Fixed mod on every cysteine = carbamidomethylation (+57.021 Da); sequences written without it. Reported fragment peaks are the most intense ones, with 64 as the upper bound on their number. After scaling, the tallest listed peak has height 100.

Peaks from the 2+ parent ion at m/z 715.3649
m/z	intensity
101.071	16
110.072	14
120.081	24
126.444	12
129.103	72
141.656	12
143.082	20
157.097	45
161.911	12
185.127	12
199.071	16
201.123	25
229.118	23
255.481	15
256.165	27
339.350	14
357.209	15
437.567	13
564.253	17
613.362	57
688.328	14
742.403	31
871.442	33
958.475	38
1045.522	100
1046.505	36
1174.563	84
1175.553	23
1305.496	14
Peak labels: 1045.522 y9, 1174.563 y10, 129.103 a2, 613.362 y5, 157.097 b2, 958.475 y8, 871.442 y7, 742.403 y6, 256.165 b3, 201.123 int(VE-CO), 229.118 int(VE), 688.328 b7
Proposed sequence: GVVESSEEPVIER, probability 0.99
Modifications: none | Molecular formula: C60H100N16O24 | Monoisotopic mass: 1428.7096 Da | Precursor mass error: +3.9 ppm | Intensity explained: 66% | Cleavages seen: 7 of 12 | Protein match: ATP-dependent Clp protease ATP-binding subunit ClpX (clpX, B0MBM1) | Location: 398-410 | Residues whose order the peaks leave open: G1-V2, P9-R13

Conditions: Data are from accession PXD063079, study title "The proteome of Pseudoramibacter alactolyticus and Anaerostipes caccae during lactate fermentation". Species listed for the study: Anaerostipes caccae and Pseudoramibacter alactolyticus. Experimental condition: material: cells; time: mid-exponential phase. The proteins underwent trypsin digestion. Acquisition: HCD on Q Exactive.